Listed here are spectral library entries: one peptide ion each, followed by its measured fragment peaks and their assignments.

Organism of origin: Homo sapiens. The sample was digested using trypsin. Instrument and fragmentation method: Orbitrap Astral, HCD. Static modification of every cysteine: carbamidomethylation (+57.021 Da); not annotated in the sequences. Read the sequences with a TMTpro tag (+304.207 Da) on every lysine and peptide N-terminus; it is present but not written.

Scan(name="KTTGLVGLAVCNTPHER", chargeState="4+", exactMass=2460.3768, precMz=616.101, ms2={110.071: (70, "imm(H)"), 143.117: 43, 175.119: (95, "y1"), 230.170: 32, 235.119: (60, "int(PH)"), 269.639: (30, "y4^2+"), 272.171: 152, 275.080: (33, "int(CN)"), 304.161: (45, "y2"), 326.879: 57, 345.691: 34, 418.301: 42, 434.256: 38, 441.219: (41, "y3"), 451.325: 55, 457.200: (50, "y7^2+"), 470.310: (26, "b3^2+"), 482.794: 33, 498.324: 33, 498.821: (174, "b4^2+"), 503.796: 39, 521.244: (45, "y4-NH3"), 533.350: 42, 538.272: (254, "y4"), 540.866: 29, 541.362: 136, 554.857: 44, 555.362: (558, "b5^2+"), 595.297: 31, 598.101: 27, 602.294: 51, 603.879: 27, 604.896: (188, "b6^2+"), 605.106: 41, 611.899: 31, 612.094: 50, 613.923: 35, 627.330: 28, 632.910: 77, 633.406: (1000, "b7^2+"), 639.323: (68, "y5"), 644.901: 31, 675.951: 100, 676.455: 119, 689.948: (169, "b8^2+"), 711.472: 32, 725.464: (310, "b9^2+"), 729.028: 28, 736.338: (44, "y6-NH3"), 753.362: (167, "y6"), 762.686: 31, 774.994: (34, "b10^2+"), 775.496: (36, "b10^2+ isotope"), 786.408: 40, 802.394: 26, 819.418: 83, 828.618: 50, 880.090: 34, 913.393: (331, "y7"), 925.230: 30, 942.122: 48, 1012.466: (173, "y8"), 1083.504: (75, "y9"), 1253.613: (26, "y11")})
Conf.: secure, 99%